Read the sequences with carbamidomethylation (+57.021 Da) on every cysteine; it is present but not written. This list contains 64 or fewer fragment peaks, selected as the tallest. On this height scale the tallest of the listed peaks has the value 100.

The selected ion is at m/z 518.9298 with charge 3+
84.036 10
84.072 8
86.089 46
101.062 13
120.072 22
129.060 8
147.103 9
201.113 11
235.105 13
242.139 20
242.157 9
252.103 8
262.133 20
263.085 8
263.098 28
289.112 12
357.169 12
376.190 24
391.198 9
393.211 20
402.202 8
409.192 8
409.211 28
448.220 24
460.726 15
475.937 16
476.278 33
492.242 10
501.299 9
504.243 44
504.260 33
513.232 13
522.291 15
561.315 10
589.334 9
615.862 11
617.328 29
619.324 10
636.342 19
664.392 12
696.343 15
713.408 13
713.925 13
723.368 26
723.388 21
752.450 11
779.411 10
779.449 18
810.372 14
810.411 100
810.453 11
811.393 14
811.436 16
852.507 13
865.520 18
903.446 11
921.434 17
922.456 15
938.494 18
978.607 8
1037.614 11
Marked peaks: 810.411: y7; 504.243: b4; 617.328: b5; 409.211: y3; 263.098: b2; 723.368: y6; 376.190: b3; 636.342: y5; 921.434: y8-NH3; 522.291: y4; 460.726: y8-H2O 2+; 235.105: a2; 589.334: a5; 391.198: y3-H2O; 402.202: internal-SSNL
Proposed peptides:
1. FDLQIQSSNLFDK (0.99)
Modifications: none; Formula: C70H107N17O23; Explained intensity: 36%; Backbone bonds with an ion: 9 of 12; Protein match: Integrin alpha-V (ITGAV, P06756); Measured neutral mass: 1553.768 Da; Residues the ladder does not order: F1-D2, F11-K13

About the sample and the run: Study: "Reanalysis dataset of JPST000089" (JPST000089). Material from Homo sapiens was analysed. Sample conditions: strain: TIG-120; material: dermal fibroblast cells. enzyme=trypsin. Spectra from TripleTOF 5600.